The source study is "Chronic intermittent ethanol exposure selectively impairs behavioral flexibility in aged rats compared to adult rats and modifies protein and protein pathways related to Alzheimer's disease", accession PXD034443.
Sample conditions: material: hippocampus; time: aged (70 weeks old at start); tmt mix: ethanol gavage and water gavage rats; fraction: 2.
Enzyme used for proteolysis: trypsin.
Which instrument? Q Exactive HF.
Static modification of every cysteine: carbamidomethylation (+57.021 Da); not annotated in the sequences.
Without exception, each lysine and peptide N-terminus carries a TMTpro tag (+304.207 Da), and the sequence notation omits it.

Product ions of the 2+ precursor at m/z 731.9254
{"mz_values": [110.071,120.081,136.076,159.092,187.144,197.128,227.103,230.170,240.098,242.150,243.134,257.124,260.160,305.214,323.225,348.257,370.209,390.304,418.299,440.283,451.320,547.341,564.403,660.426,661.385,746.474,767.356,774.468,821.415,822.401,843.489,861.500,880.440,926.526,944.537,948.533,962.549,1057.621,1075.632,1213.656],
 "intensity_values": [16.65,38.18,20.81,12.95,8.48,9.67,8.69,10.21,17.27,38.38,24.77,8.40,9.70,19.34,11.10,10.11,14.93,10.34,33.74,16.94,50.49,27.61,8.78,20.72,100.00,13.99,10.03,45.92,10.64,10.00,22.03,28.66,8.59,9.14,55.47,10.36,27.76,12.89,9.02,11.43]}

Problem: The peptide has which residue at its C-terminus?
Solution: L/I, that is, leucine or isoleucine.

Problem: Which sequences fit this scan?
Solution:
  IENISTLQQL [very strong, 99%]

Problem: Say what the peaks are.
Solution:
260.160,y2 +QL
418.299,b1 +I
547.341,b2 +E
661.385,b3 +N
774.468,b4 +I
861.500,b5 +S
962.549,b6 +T
1075.632,b7 +L
242.150,y2-H2O
243.134,y2-NH3
370.209,y3-H2O
843.489,b5-H2O
944.537,b6-H2O
1057.621,b7-H2O
390.304,a1
746.474,a4
257.124,QQ internal
305.214,intact tag

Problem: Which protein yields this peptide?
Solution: Protein phosphatase 1 regulatory subunit 7 (Ppp1r7, Q5HZV9), residues 179 to 188 (shared; other genes: 1).

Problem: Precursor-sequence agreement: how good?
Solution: Since the calculated m/z is 731.9255, the error works out to -0.1 ppm.

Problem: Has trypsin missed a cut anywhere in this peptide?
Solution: No site was missed.

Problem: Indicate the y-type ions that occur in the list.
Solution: y2.